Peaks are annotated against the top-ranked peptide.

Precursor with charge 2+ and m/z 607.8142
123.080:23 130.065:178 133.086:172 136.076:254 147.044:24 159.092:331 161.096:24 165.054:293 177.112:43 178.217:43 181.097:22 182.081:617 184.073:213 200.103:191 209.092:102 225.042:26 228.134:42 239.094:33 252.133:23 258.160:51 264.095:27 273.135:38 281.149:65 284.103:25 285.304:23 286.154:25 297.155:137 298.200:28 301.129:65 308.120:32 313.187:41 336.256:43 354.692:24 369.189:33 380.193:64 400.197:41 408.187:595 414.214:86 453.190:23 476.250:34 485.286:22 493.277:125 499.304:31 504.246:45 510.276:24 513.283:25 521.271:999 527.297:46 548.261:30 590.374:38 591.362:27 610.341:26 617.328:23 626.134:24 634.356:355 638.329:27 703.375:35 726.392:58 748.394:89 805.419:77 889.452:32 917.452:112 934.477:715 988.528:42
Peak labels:
ion	m/z
y1 +Y	182.081
y2 +V	281.149
b2 +[-17.0265]-QP	209.092
b4 +AQ	408.187
b5 +L	521.271
b6 +L	634.356
b7 +N	748.394
b8 +W	934.477
b5-NH3	504.246
b6-NH3	617.328
b8-NH3	917.452
a2	181.097
a3	252.133
a4	380.193
a5	493.277
int. AQ	200.103
int. LN	228.134
int. WV-CO	258.160
int. NW-CO	273.135
int. WV	286.154
int. PAQ	297.155
int. NW	301.129
int. AQL	313.187
int. NWV	400.197
int. LNW	414.214
int. LNWV	513.283
int. LLNW	527.297
Y immonium	136.076
W immonium	159.092
Possible sequences: {"[-17.0265]-QPAQLLNWVY": "99%"}
PTMs: cyclisation to pyroglutamate on the N-terminus | Molecular formula: C59H83N13O15 | Theoretical neutral mass: 1213.6132 Da | Mass error: +0.6 ppm | Explained intensity: 74% | Cleavages seen: 7 of 9 | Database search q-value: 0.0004 | Source protein: Zinc finger CCHC domain-containing protein 24 (ZCCHC24, Q8N2G6) | Order not shown by the fragments: Q1-P2, A3-Q4

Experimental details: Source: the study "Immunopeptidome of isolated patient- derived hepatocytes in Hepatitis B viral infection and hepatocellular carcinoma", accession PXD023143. The sample derives from Homo sapiens. Conditions of this sample: extract: HLA-I bound peptides (immunoprecipitation). Was there a digestion step? No, the peptides were measured without protease treatment. Fragmentation: HCD; instrument: Orbitrap Fusion Lumos.